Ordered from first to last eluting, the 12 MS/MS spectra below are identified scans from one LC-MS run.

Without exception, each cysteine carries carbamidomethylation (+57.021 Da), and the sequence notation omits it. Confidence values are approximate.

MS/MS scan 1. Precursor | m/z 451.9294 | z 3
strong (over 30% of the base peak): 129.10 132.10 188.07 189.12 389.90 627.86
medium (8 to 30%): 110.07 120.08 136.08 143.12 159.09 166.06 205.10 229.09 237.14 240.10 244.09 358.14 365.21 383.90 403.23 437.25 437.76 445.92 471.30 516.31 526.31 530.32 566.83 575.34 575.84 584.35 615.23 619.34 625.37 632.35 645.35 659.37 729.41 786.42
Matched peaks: y11++ (627.86); y10++ (584.35); y6 (729.41); y11-NH3++ (619.34); y6++ (365.21); y5 (632.35); y7 (786.42); prec-H2O+++ (445.92); W immonium (159.09); b10-NH3++ (516.31); b4 (471.30); b11++ (575.34); y1 (205.10); b6 (625.37); b11-NH3++ (566.83); y10-NH3++ (575.84)
Peptide: VSRKPGPGRITW
Confidence in the match: high
Close rivals: n/a
Precursor error: -1.0 ppm
Bonds covered: 7 of 11
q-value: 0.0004
Protein: Epimerase family protein SDR39U1 (SDR39U1, Q9NRG7)
Species: Homo sapiens

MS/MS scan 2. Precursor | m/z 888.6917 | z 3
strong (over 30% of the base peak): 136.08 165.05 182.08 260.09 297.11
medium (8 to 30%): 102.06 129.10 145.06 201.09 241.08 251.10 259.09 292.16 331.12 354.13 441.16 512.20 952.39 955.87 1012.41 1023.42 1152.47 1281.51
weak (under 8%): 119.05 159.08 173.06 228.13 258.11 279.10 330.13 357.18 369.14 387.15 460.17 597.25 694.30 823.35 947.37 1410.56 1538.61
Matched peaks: y1 (182.08); Y immonium (136.08); int SGD (260.09); y2 (297.11); int ASGD (331.12); y4 (441.16); E immonium (102.06); b10 (1152.47); b9 (1023.42); int SG (145.06); b8 (952.39); int EE (259.09); int EE-H2O (241.08); y5 (512.20); b2 (292.16); b11 (1281.51); b16++ (955.87); int EA (201.09); b17++ (1012.41); y3 (354.13); int AS (159.08); int EEQ-H2O (369.14); b12 (1410.56); int GD (173.06); y2-H2O (279.10); int ENL (357.18); int EEQ (387.15); int EQ (258.11); int NL (228.13); b7 (823.35); b6 (694.30); int EEA (330.13); b16-NH3++ (947.37); b13 (1538.61)
Peptide: YKTEGDEEAEEEQEENLEASGDY
Confidence in the match: high
Close rivals: n/a
Precursor error: +0.5 ppm
Bonds covered: 16 of 22
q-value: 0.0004
Protein: X-ray repair cross-complementing protein 6 (XRCC6, P12956)
Species: Homo sapiens

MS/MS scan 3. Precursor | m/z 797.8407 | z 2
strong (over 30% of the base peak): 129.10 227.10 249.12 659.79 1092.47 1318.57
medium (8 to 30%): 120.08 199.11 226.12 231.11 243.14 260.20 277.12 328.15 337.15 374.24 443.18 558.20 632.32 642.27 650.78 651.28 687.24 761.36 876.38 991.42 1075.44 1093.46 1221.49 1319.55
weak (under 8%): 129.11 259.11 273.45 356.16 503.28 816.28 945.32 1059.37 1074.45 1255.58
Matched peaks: y11++ (659.79); a2 (249.12); int PE (227.10); y9 (1092.47); y11 (1318.57); int PE-CO (199.11); y8 (991.42); y11-NH3++ (651.28); y11-H2O++ (650.78); int PET (328.15); y10 (1221.49); int PETD (443.18); int PETDD (558.20); y7 (876.38); F immonium (120.08); b2 (277.12); y2 (260.20); y3 (374.24); int NK (243.14); y6 (761.36); y5 (632.32); y9-NH3 (1075.44); int PETDDE (687.24); b3-H2O (356.16); b2-H2O (259.11); y4 (503.28); y9-H2O (1074.45)
Peptide: EFPETDDEEENKL
Confidence in the match: high
Close rivals: n/a
Precursor error: -0.9 ppm
Bonds covered: 10 of 12
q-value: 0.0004
Protein: Septin-7 (SEPTIN7, Q16181)
Species: Homo sapiens

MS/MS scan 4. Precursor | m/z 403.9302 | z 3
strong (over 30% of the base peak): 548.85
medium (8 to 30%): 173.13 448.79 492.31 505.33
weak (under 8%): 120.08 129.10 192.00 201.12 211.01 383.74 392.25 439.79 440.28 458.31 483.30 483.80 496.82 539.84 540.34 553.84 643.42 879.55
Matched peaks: y10++ (548.85); y8++ (448.79); y9++ (505.33); a2 (173.13); y10-NH3++ (540.34); y8-NH3++ (440.28); b2 (201.12); b10++ (539.84); y8-NH3 (879.55); y6 (643.42); y9-NH3++ (496.82); y4 (458.31)
Peptide: ISLPRGKGIRL
Confidence in the match: high
Close rivals: n/a
Precursor error: -2.4 ppm
Bonds covered: 6 of 10
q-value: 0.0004

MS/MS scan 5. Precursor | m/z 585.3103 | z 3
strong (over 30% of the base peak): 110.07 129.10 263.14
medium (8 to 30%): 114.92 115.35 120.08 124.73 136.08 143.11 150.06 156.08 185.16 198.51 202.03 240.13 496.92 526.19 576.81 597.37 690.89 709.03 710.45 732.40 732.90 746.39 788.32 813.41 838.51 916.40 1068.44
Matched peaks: y2 (263.14); H immonium (110.07); b14++ (746.39); y7 (788.32); b7 (710.45); b6 (597.37); y15++ (813.41); F immonium (120.08); b8 (838.51)
Peptide: KGVIQAIQKSDEGHPF
Confidence in the match: fairly high
Close rivals: n/a
Precursor error: -3.9 ppm
Bonds covered: 6 of 15
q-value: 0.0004
Protein: Reticulon-4 (RTN4, Q9NQC3)
Species: Homo sapiens

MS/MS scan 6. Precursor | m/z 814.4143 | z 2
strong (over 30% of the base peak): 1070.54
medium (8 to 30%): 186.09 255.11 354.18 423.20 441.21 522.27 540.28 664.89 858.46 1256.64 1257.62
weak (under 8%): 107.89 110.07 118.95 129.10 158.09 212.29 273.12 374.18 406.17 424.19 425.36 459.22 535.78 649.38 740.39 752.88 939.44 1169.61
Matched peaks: y10 (1070.54); y12 (1256.64); b2 (186.09); b3-H2O (255.11); b4-H2O (354.18); b5-H2O (441.21); b6-H2O (540.28); b3 (273.12); y11 (1169.61); b5 (459.22); a2 (158.09)
Peptide: NASVSVPDSSGPERIL
Confidence in the match: fairly high
Close rivals: n/a
Precursor error: -4.5 ppm
Bonds covered: 5 of 15
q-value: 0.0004
Protein: Heterogeneous nuclear ribonucleoprotein K (HNRNPK, P61978)
Species: Homo sapiens

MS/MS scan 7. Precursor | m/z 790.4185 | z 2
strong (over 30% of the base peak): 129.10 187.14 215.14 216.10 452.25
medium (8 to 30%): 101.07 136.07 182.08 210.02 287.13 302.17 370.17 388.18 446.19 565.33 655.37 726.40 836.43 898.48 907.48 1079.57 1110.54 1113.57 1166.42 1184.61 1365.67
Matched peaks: a2 (187.14); y4 (452.25); b2 (215.14); int SQ (216.10); y1 (182.08); y9 (907.48); y11 (1079.57); Q immonium (101.07); int SQA (287.13); b14-H2O++ (655.37); y5 (565.33); b3 (302.17); Y immonium (136.07)
Peptide: TISQATAAGDVIKAAY
Confidence in the match: fairly high
Close rivals: n/a
Precursor error: -1.8 ppm
Bonds covered: 7 of 15
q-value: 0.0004
Protein: Cytochrome b-c1 complex subunit 2, mitochondrial (UQCRC2, P22695)
Species: Homo sapiens

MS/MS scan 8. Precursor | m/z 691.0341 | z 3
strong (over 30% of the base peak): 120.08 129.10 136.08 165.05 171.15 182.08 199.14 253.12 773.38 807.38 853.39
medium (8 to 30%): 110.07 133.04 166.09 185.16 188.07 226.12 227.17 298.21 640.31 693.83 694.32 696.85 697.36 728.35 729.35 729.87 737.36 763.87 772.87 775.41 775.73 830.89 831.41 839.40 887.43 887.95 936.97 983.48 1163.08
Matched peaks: b2 (199.14); a2 (171.15); y1 (182.08); Y immonium (136.08); b3 (298.21); y9 (983.48); y18++ (936.97); y16++ (830.89); H immonium (110.07); int GPA (226.12); y14++ (729.87); y17++ (887.43)
Peptide: VVVLSDGPALHPAHAPQISY
Confidence in the match: fairly high
Close rivals: n/a
Precursor error: -4.5 ppm
Bonds covered: 6 of 19
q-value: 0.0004
Protein: Cytoplasmic protein NCK2 (NCK2, O43639)
Species: Homo sapiens

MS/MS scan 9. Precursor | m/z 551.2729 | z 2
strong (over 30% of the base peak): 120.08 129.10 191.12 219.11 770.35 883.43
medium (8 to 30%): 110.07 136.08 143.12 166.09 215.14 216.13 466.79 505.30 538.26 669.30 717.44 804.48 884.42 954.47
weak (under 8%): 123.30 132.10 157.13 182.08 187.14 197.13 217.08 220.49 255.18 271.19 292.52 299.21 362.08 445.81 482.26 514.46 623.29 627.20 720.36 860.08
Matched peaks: F immonium (120.08); y6 (770.35); b2 (219.11); a2 (191.12); y7 (883.43); y5 (669.30); y8 (954.47); y4 (538.26); int IT (215.14); y1 (166.09); int IT-CO (187.14); int IT-H2O (197.13)
Peptide: FAITMERSF
Confidence in the match: high
Close rivals: n/a
Precursor error: -1.1 ppm
Bonds covered: 6 of 8
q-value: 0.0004
Protein: Succinate--CoA ligase [ADP-forming] subunit beta, mitochondrial (SUCLA2, Q9P2R7)
Species: Homo sapiens

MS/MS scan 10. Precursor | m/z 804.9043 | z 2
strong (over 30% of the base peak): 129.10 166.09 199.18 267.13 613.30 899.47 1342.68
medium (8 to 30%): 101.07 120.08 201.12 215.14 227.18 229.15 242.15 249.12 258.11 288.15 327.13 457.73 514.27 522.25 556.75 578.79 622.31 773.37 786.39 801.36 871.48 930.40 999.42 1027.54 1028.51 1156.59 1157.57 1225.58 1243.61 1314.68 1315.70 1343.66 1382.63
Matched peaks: y2 (267.13); a2 (199.18); b7 (899.47); b10-H2O++ (613.30); y1 (166.09); b11 (1342.68); a11 (1314.68); b10 (1243.61); b8 (1027.54); b9 (1156.59); b2 (227.18); int VT (201.12); b9++ (578.79); F immonium (120.08); b10++ (622.31); b6 (786.39); a7 (871.48); int QE (258.11); y2-H2O (249.12); b8++ (514.27); Q immonium (101.07); int QI (242.15); int SVT (288.15); y11 (1382.63)
Peptide: LIDCRQIQESVTF
Confidence in the match: high
Close rivals: n/a
Precursor error: -2.3 ppm
Bonds covered: 8 of 12
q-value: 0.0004
Protein: Ankyrin-2 (ANK2, Q01484)
Species: Homo sapiens

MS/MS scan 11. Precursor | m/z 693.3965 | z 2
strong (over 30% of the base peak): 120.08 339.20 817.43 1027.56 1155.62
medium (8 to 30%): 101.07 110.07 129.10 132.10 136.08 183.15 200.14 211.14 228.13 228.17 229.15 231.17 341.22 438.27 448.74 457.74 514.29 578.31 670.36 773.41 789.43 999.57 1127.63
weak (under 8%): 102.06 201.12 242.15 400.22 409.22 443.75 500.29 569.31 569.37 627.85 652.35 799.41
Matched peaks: b8 (817.43); int PLQ (339.20); b10 (1027.56); b11 (1155.62); F immonium (120.08); a8 (789.43); b9++ (457.74); Q immonium (101.07); y2 (231.17); int PL (211.14); y1 (132.10); int PL-CO (183.15); a2 (129.10); b7 (670.36); a10 (999.57); int PLQV (438.27); int QV-CO (200.14); b11++ (578.31); b9-H2O++ (448.74); y3-H2O (341.22); int QV (228.13); b10++ (514.29); a11 (1127.63); b6 (569.31); b12++ (627.85); b8++ (409.22); b7-H2O (652.35); int LQ (242.15); b8-H2O++ (400.22); b8-H2O (799.41)
Peptide: VGNRAATFPLQVL
Confidence in the match: high
Close rivals: n/a
Precursor error: -3.1 ppm
Bonds covered: 7 of 12
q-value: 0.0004
Protein: Pyridoxal kinase (PDXK, O00764)
Species: Homo sapiens

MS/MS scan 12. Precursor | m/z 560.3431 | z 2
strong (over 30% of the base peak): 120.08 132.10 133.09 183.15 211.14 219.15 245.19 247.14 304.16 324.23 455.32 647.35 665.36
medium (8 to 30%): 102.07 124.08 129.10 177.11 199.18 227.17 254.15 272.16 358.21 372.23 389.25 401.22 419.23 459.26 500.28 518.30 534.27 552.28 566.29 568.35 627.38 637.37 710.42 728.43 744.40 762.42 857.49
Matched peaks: y2 (245.19); F immonium (120.08); b6 (665.36); y1 (132.10); int PL (211.14); a2 (219.15); int PLL (324.23); b2 (247.14); b3 (304.16); b6-H2O (647.35); int PL-CO (183.15); y4 (455.32); a6 (637.37); b7-H2O (744.40); b8-H2O (857.49); b7 (762.42); int GIT-H2O (254.15); int ITFP (459.26); int FPL (358.21); int GIT (272.16); b5-H2O (500.28); b5 (518.30); y2-H2O (227.17); int FGIT (419.23)
Peptide: VFGITFPLLL
Confidence in the match: high
Close rivals: n/a
Precursor error: -2.1 ppm
Bonds covered: 7 of 9
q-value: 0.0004
Protein: PRA1 family protein 3 (ARL6IP5, O75915)
Species: Homo sapiens

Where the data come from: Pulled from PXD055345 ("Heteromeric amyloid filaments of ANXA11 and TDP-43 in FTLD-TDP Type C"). Sample: Homo sapiens. Recorded for this sample: material: prefrontal cortex, sarkosyl-insoluble filament extract; clinical group: FTLD-TDP type C; extract: sarkosyl-insoluble, chymotrypsin digest; fraction: 5. Peptides were produced with chymotrypsin as the protease. MS2 spectra: HCD, acquired on Q Exactive Plus.